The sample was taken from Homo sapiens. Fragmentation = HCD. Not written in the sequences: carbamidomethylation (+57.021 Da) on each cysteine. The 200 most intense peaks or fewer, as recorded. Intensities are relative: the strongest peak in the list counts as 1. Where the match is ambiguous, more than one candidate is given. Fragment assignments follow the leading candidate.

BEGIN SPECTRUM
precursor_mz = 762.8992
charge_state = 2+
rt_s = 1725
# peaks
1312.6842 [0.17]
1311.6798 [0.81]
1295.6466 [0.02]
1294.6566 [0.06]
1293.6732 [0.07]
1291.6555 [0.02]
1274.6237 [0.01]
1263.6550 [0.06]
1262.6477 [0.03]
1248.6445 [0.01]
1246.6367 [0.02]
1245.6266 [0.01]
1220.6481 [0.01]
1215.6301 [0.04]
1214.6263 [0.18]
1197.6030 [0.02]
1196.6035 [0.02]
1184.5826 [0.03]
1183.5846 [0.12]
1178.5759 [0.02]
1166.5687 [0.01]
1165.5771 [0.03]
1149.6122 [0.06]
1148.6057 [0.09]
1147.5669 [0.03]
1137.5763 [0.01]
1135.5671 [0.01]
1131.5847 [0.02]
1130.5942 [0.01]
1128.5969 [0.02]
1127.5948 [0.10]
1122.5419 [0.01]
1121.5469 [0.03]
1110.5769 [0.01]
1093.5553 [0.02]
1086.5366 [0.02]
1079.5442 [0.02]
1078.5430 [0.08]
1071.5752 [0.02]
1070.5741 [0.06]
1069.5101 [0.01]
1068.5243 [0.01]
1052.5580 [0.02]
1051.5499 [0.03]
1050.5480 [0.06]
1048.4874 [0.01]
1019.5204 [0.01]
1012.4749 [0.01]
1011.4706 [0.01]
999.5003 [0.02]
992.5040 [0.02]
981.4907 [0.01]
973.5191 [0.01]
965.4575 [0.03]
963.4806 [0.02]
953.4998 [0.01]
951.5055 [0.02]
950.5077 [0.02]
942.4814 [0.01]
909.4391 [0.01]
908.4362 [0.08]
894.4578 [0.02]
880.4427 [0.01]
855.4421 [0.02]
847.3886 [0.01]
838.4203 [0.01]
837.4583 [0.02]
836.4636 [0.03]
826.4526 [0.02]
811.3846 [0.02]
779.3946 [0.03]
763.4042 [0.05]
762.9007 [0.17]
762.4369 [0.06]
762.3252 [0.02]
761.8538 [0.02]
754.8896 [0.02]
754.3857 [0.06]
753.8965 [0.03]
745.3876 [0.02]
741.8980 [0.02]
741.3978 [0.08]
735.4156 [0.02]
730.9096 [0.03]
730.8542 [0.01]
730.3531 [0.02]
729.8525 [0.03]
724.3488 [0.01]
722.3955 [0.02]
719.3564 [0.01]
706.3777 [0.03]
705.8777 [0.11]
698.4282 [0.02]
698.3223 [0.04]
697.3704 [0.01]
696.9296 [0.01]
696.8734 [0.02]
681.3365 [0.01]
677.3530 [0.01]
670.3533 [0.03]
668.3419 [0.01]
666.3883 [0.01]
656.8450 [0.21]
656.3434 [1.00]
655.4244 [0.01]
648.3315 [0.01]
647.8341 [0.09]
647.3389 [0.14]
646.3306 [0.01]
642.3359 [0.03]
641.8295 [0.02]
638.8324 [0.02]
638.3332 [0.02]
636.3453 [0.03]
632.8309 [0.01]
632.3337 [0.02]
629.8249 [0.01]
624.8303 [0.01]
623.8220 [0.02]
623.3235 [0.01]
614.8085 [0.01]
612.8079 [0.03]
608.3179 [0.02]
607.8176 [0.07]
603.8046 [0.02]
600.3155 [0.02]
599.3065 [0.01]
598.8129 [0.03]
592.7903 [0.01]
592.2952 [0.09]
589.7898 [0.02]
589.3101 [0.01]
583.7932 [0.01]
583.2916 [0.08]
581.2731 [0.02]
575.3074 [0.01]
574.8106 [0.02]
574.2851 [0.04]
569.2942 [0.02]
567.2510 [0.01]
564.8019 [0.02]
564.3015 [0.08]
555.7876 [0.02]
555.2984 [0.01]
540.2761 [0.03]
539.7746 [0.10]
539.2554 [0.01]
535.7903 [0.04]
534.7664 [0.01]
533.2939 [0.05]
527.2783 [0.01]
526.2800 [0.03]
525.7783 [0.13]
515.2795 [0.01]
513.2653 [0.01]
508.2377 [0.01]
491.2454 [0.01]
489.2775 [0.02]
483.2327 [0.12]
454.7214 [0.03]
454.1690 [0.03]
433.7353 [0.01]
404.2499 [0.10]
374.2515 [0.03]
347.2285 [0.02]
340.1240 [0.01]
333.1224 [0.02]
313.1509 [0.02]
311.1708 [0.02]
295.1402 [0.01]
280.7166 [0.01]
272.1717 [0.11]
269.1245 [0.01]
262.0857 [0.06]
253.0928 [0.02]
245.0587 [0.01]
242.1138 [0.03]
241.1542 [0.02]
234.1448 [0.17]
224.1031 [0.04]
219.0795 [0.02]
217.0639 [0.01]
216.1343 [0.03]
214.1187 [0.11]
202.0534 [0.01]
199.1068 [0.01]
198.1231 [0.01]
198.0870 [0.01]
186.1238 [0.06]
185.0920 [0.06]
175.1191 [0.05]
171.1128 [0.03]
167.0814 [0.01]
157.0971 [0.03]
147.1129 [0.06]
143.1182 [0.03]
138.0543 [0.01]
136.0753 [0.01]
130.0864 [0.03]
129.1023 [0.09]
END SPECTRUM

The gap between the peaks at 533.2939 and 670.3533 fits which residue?
The difference is 137.0594, which corresponds to histidine (H), residue mass 137.0589.

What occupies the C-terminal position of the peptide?
Lysine, i.e. K.

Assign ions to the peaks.
147.1129 -> y1 | 234.1448 -> y2 | 347.2285 -> y3 | 404.2499 -> y4 | 533.2939 -> y5 | 670.3533 -> y6 | 826.4526 -> y7 | 973.5191 -> y8 | 1070.5741 -> y9 | 535.7903 -> y9^2+ | 1127.5948 -> y10 | 564.3015 -> y10^2+ | 1214.6263 -> y11 | 607.8176 -> y11^2+ | 1311.6798 -> y12 | 656.3434 -> y12^2+ | 705.8777 -> y13^2+ | 214.1187 -> b2 | 311.1708 -> b3 | 855.4421 -> b8 | 992.5040 -> b9 | 1121.5469 -> b10 | 1178.5759 -> b11 | 589.7898 -> b11^2+ | 1291.6555 -> b12 | 646.3306 -> b12^2+ | 129.1023 -> y1-H2O | 130.0864 -> y1-NH3 | 216.1343 -> y2-H2O | 515.2795 -> y5-H2O | 1110.5769 -> y10-NH3 | 555.2984 -> y10-H2O^2+ | 555.7876 -> y10-NH3^2+ | 598.8129 -> y11-H2O^2+ | 599.3065 -> y11-NH3^2+ | 1293.6732 -> y12-H2O | 1294.6566 -> y12-NH3 | 647.3389 -> y12-H2O^2+ | 696.8734 -> y13-H2O^2+ | 681.3365 -> b7-H2O | 838.4203 -> b8-NH3 | 581.2731 -> b11-NH3^2+ | 1274.6237 -> b12-NH3 | 186.1238 -> a2 | 1093.5553 -> a10 | 1263.6550 -> a12 | 753.8965 -> p-H2O^2+ | 754.3857 -> p-NH3^2+ | 762.9007 -> p^2+ | 143.1182 -> int. GL-CO | 157.0971 -> int. PS-CO | 167.0814 -> int. PS-H2O | 171.1128 -> int. GL | 185.0920 -> int. PS | 224.1031 -> int. PSG-H2O | 242.1138 -> int. PSG | 642.3359 -> int. PSGPFR | 724.3488 -> int. PFRHEG | 564.8019 -> y10^2+ iso1 | 608.3179 -> y11^2+ iso1 | 656.8450 -> y12^2+ iso1 | 697.3704 -> y13-H2O^2+ iso1 | 706.3777 -> y13^2+ iso1 | 754.8896 -> p-NH3^2+ iso1 | 763.4042 -> p^2+ iso1 | 1071.5752 -> y9 iso1 | 1122.5419 -> b10 iso1 | 1128.5969 -> y10 iso1 | 1215.6301 -> y11 iso1 | 1312.6842 -> y12 iso1

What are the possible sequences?
(+43.01)-AVPSGPFRHEGLSK 99%